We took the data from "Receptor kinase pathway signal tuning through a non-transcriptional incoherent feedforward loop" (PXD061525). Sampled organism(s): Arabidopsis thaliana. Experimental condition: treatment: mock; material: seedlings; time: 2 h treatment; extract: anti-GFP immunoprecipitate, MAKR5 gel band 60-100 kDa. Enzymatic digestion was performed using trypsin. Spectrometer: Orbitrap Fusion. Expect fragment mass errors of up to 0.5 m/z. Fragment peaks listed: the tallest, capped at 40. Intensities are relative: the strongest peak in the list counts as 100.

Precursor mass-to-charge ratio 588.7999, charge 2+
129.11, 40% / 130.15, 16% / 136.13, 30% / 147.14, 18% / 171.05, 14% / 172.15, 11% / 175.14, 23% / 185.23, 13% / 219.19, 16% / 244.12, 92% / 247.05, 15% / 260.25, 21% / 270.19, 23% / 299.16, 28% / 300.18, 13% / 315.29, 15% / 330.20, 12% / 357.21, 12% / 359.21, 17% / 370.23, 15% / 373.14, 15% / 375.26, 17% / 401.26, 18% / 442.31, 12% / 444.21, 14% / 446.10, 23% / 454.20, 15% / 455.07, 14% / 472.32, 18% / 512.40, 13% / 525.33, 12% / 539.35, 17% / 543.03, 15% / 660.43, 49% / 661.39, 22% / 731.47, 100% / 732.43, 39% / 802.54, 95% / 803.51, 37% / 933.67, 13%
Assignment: AGDMAAATEVLK
ID confidence: very high
Monoisotopic mass: 1175.5856 Da
Mass error: -0.3 ppm
Matched intensity: 59%
Cleavages seen: 8 of 11
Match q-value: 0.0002
Order not fixed by the main ion series: A1-G2, A7-E9
Annotation: b2 (129.11), y1 (147.14), b3 (244.12), y2 (260.25), b4-H2O or y7-H2O++ (357.21), y3 (359.21), b4 (375.26), b5 (446.10), y6 (660.43), y6 13C (661.39), y7 (731.47), y7 13C (732.43), y8 (802.54), y8 13C (803.51), y9 (933.67)